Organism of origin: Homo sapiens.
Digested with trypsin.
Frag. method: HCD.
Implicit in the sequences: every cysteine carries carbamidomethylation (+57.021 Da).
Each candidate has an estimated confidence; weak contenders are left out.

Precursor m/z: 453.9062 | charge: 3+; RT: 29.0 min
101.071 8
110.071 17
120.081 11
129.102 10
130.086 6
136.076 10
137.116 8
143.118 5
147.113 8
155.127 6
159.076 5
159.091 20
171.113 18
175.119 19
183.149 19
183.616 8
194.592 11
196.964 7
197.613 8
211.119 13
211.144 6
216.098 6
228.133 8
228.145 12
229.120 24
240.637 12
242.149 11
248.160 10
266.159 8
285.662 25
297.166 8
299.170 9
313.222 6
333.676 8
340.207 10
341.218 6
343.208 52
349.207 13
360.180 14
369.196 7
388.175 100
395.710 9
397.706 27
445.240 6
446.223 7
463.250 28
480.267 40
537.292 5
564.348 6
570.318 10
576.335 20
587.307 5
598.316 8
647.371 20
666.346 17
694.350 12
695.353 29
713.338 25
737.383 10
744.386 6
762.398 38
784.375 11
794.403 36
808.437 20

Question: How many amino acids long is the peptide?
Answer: It contains 12 residues.

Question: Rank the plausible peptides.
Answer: ARCPLDALNTTK
Reliability: near certain, 99%

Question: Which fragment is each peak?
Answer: 147.113 -> y1; 248.160 -> y2; 349.207 -> y3; 463.250 -> y4; 576.335 -> y5; 647.371 -> y6; 762.398 -> y7; 228.145 -> b2; 388.175 -> b3; 194.592 -> b3++; 598.316 -> b5; 713.338 -> b6; 784.375 -> b7; 129.102 -> y1-H2O; 130.086 -> y1-NH3; 445.240 -> y4-H2O; 446.223 -> y4-NH3; 744.386 -> y7-H2O; 211.119 -> b2-NH3; 360.180 -> a3; 570.318 -> a5; 299.170 -> int(ALN)